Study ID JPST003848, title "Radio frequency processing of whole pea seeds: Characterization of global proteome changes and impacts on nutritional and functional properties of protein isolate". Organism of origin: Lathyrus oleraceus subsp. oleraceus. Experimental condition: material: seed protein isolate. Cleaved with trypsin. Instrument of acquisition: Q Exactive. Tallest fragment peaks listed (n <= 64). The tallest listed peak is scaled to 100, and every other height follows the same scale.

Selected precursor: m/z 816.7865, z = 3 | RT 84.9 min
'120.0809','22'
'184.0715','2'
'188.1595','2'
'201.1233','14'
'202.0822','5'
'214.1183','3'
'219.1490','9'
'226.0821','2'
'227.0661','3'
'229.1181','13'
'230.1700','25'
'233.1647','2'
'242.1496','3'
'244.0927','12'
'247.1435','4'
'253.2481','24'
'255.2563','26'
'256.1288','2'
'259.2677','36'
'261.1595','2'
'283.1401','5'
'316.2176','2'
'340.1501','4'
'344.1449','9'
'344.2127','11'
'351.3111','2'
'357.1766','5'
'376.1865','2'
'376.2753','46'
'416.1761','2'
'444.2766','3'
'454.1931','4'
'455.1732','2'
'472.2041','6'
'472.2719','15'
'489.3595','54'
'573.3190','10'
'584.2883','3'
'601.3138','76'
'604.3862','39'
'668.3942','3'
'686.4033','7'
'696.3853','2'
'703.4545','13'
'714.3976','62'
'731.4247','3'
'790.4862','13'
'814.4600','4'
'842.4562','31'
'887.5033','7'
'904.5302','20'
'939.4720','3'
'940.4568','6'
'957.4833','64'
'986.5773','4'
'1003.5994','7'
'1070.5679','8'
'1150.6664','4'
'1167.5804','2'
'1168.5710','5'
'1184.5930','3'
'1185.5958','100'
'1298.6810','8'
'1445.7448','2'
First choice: [TMT6plex]-NQQ[Deamidated]LQDLDLFVNSVDLK[TMT6plex]
Est. probability: 50%
Competing matches: [TMT6plex]-NQQ[Deamidated]LQDLDIFVNSVDIK[TMT6plex] (50%)
Assignments for the first candidate:
'120.0809','22' = imm F
'184.0715','2' = internal NS-H2O
'188.1595','2' = unknown
'201.1233','14' = internal DL-CO
'202.0822','5' = internal NS
'214.1183','3' = internal VN
'219.1490','9' = internal FV-CO
'226.0821','2' = unknown
'227.0661','3' = unknown
'229.1181','13' = internal DL
'230.1700','25' = whole tag
'233.1647','2' = internal LF-CO
'242.1496','3' = internal LQ
'244.0927','12' = internal QD
'247.1435','4' = internal FV
'253.2481','24' = unknown
'255.2563','26' = unknown
'256.1288','2' = unknown
'259.2677','36' = unknown
'261.1595','2' = internal LF
'283.1401','5' = unknown
'316.2176','2' = a1
'340.1501','4' = unknown
'344.1449','9' = internal DLD
'344.2127','11' = b1
'351.3111','2' = unknown
'357.1766','5' = internal LQD
'376.1865','2' = internal DLF
'376.2753','46' = y1
'416.1761','2' = internal NSVD
'444.2766','3' = a2
'454.1931','4' = unknown
'455.1732','2' = unknown
'472.2041','6' = internal QDLD
'472.2719','15' = b2
'489.3595','54' = y2
'573.3190','10' = a3
'584.2883','3' = b3-NH3
'601.3138','76' = b3
'604.3862','39' = y3
'668.3942','3' = unknown
'686.4033','7' = a4
'696.3853','2' = b4-H2O
'703.4545','13' = y4
'714.3976','62' = b4
'731.4247','3' = unknown
'790.4862','13' = y5
'814.4600','4' = a5
'842.4562','31' = b5
'887.5033','7' = y6-NH3
'904.5302','20' = y6
'939.4720','3' = b6-H2O
'940.4568','6' = b6-NH3
'957.4833','64' = b6
'986.5773','4' = y7-NH3
'1003.5994','7' = y7
'1070.5679','8' = b7
'1150.6664','4' = y8
'1167.5804','2' = b8-H2O
'1168.5710','5' = b8-NH3
'1184.5930','3' = unknown
'1185.5958','100' = b8
'1298.6810','8' = b9
'1445.7448','2' = b10